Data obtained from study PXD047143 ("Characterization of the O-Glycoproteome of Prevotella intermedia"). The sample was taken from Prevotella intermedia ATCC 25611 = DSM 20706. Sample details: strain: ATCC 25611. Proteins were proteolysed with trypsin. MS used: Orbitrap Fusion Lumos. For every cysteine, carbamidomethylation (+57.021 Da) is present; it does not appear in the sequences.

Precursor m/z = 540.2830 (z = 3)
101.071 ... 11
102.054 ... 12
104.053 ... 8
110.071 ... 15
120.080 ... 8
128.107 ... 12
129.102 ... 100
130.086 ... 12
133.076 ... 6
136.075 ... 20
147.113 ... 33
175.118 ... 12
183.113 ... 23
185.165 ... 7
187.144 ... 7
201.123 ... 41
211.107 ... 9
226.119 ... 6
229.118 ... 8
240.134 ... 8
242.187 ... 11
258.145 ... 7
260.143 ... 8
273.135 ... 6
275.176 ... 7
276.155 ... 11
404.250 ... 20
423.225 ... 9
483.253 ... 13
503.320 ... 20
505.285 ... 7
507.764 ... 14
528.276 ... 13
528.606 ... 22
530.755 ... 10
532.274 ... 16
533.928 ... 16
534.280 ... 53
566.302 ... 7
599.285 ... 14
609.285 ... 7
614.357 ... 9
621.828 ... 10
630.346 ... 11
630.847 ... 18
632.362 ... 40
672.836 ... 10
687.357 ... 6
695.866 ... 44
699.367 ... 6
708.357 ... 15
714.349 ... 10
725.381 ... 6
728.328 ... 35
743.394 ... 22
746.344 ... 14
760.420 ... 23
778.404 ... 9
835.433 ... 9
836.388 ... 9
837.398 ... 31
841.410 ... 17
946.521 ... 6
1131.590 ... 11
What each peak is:
m/z 147.113: y1
m/z 276.155: y2
m/z 404.250: y3
m/z 503.320: y4
m/z 632.362: y5
m/z 760.420: y6
m/z 1131.590: y9
m/z 566.302: y9²⁺
m/z 630.346: y10²⁺
m/z 695.866: y11²⁺
m/z 229.118: b2
m/z 746.344: b6
m/z 129.102: y1-H2O
m/z 130.086: y1-NH3
m/z 258.145: y2-H2O
m/z 614.357: y5-H2O
m/z 743.394: y6-NH3
m/z 621.828: y10-NH3²⁺
m/z 687.357: y11-NH3²⁺
m/z 211.107: b2-H2O
m/z 599.285: b5-H2O
m/z 728.328: b6-H2O
m/z 841.410: b7-H2O
m/z 102.054: a1
m/z 201.123: a2
m/z 534.280: prec-H2O³⁺
m/z 260.143: internal MK
m/z 101.071: imm(Q)
m/z 104.053: imm(M)
Possible identities:
* EVMKEELQEVKEK [99%]
PTMs: none
Elemental formula: C69H119N17O25S
Mass error: -0.7 ppm
Bonds covered: 10 of 12
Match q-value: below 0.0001
Observed mass: 1617.827 Da
Residues the ladder does not order: E1-V2